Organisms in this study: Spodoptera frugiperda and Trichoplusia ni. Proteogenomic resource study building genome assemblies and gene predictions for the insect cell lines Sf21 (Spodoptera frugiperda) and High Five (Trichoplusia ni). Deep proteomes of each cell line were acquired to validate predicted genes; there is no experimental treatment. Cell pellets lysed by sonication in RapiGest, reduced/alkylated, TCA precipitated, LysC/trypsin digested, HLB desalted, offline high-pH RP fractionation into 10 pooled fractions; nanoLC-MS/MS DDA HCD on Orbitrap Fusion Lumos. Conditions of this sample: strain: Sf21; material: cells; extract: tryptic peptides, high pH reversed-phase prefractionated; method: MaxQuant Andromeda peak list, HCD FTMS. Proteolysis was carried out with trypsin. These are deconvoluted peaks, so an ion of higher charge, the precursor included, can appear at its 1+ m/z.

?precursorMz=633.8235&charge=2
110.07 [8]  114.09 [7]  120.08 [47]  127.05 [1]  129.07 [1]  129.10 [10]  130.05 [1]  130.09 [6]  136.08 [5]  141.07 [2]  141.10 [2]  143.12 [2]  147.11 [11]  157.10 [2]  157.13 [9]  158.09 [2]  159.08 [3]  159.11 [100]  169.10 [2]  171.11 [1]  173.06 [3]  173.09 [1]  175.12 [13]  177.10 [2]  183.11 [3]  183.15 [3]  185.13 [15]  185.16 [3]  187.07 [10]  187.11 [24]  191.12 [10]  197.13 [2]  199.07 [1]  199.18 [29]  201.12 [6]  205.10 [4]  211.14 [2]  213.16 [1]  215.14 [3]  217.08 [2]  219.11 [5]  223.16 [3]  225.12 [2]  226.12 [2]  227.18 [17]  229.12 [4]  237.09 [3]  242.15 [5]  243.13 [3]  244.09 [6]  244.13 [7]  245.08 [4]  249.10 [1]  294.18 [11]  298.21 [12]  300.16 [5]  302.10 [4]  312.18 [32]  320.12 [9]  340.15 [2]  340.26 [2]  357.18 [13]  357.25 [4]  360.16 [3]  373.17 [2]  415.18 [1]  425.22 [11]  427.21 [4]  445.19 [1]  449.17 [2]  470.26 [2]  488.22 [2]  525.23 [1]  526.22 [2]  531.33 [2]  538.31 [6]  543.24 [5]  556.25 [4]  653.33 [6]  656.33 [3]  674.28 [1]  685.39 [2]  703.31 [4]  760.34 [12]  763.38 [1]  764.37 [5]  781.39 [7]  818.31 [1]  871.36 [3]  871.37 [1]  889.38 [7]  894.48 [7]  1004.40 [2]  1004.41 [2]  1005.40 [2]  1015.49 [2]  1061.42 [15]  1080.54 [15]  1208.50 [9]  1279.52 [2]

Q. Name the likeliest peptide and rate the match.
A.
- SVGEIQDIMFK	secure, 99%

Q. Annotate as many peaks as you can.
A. 120.08 imm. F | 129.10 y1-H2O | 130.09 y1-NH3 | 147.11 y1 | 157.10 int(VG) | 159.08 int(GE-CO) | 159.11 a2 | 169.10 b2-H2O | 187.07 int(GE) | 187.11 b2 | 201.12 int(DI-CO) | 215.14 int(EI-CO) | 225.12 int(EI-H2O) | 226.12 b3-H2O | 229.12 int(DI) | 242.15 int(IQ) | 243.13 int(EI) | 244.09 int(QD) | 244.13 b3 | 294.18 y2 | 300.16 int(GEI) | 357.18 int(IQD) | 360.16 int(DIM) | 373.17 b4 | 425.22 y3 | 470.26 int(IQDI) | 488.22 int(QDIM) | 538.31 y4 | 653.33 y5 | 763.38 y6-H2O | 764.37 y6-NH3 | 781.39 y6 | 894.48 y7 | 1080.54 y9

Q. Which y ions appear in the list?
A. y1, y2, y3, y4, y5, y6, y7 and y9.